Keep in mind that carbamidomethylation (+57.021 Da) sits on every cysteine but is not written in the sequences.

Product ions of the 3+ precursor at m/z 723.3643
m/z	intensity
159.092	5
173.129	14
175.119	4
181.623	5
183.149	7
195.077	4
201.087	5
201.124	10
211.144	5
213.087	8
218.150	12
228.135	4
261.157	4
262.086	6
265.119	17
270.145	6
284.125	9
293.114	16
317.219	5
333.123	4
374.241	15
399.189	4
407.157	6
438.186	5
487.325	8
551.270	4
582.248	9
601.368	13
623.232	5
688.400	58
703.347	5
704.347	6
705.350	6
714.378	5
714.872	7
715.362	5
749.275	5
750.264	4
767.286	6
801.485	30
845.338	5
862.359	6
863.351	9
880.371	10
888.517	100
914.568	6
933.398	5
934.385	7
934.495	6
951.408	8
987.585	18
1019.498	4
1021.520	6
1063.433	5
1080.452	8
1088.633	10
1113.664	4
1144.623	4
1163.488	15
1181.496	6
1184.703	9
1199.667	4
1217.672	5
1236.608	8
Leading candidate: YENSEGSLAETVSISNLGVAK
Assignment confidence: 99%
Modifications: none
Molecular formula: C92H150N24O36
Matched intensity: 70%
Backbone bonds with an ion: 16 of 20
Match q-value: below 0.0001
Precursor neutral mass: 2167.071 Da
Order not fixed by the main ion series: Y1-E2, S4-E5, G6-S7, A20-K21
Peak annotations:
m/z 888.517: y9
m/z 688.400: y7
m/z 801.485: y8
m/z 987.585: y10
m/z 265.119: a2
m/z 293.114: b2
m/z 1163.488: b11-H2O
m/z 374.241: y4
m/z 601.368: y6
m/z 218.150: y2
m/z 1088.633: y11
m/z 880.371: b8
m/z 201.124: y2-NH3
m/z 863.351: b8-NH3
m/z 1080.452: b10
m/z 487.325: y5
m/z 951.408: b9
m/z 934.385: b9-NH3
m/z 862.359: b8-H2O
m/z 767.286: b7
m/z 407.157: b3
m/z 1181.496: b11
m/z 1063.433: b10-NH3
m/z 623.232: b5
m/z 201.087: int AE
m/z 1217.672: y12
m/z 933.398: b9-H2O
m/z 317.219: y3
m/z 749.275: b7-H2O
m/z 228.135: int NL
m/z 1199.667: y12-H2O
m/z 750.264: b7-NH3
Looks chimeric with: TCAAQSLVQLLNK [z=2] - y2 261.157, b2 262.086, b3 333.123, y8 914.568, y10 1113.664, y11 1184.703

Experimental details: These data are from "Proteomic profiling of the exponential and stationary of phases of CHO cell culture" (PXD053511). Sampled organism(s): Cricetulus griseus. Experimental condition: strain: CHO-K1GS (non-antibody producing); material: cell pellet; medium: CD FortiCHO with 4 mM L-glutamine; treatment: cycloheximide before harvest; dose: 100 µg/ml for 5 min; time: 96 h (exponential phase). Proteolysis was carried out with trypsin. Mass spectrometer: Orbitrap Eclipse. Fragmentation method: HCD.